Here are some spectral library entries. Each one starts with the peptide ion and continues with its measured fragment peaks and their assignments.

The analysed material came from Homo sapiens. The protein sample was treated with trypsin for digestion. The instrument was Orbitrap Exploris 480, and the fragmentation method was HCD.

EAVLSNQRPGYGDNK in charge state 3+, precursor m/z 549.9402
129.066,0.21  129.102,1.00(y1-H2O)  130.086,0.14(y1-NH3)  136.076,0.11(Imm-Y)
143.117,0.21(AV-CO internal)  147.076,0.36  147.112,0.33(y1)  155.081,0.22(PG internal)
166.061,0.08  171.113,0.19(AV internal)  173.074,0.07  173.092,0.48(a2)
173.127,0.10(LS-CO internal)  175.071,0.16  175.117,0.09  183.076,0.24(b2-H2O)
185.165,0.22(VL-CO internal)  201.086,0.52(b2)  201.123,0.10(LS internal)  209.091,0.10
213.160,0.10(VL internal)  226.119,0.14  228.456,0.53  228.488,0.30
239.116,0.08  243.145,0.08(y2-H2O)  244.129,0.13(y2-NH3)  251.149,0.07
254.149,0.10  261.155,0.50(y2)  270.179,0.13  282.144,0.11(b3-H2O)
300.155,0.12(b3)  433.202,0.11(y4)  465.257,0.11  486.242,0.23(SNQR internal)
505.264,0.24  509.242,0.08(y9-NH3++)  517.759,0.07(y9++)  518.777,0.10
521.279,0.08  544.597,0.08  566.260,0.11(y10-NH3++)  574.771,0.19(y10++)
599.324,0.12  606.311,0.11  608.314,0.08(b11++)  609.293,0.11(y11-H2O++)
609.773,0.15(y11-NH3++)  618.288,0.92(y11++)  666.319,0.15(y12-NH3++)  674.833,0.43(y12++)
724.363,0.16(y13++)  750.344,0.17(y7)  776.385,0.08  804.933,0.12
805.446,0.27  888.389,0.11  975.425,0.31  1035.495,0.07
1088.506,0.18  1090.484,0.07  1091.461,0.07  1172.064,0.10
Reliability: 99%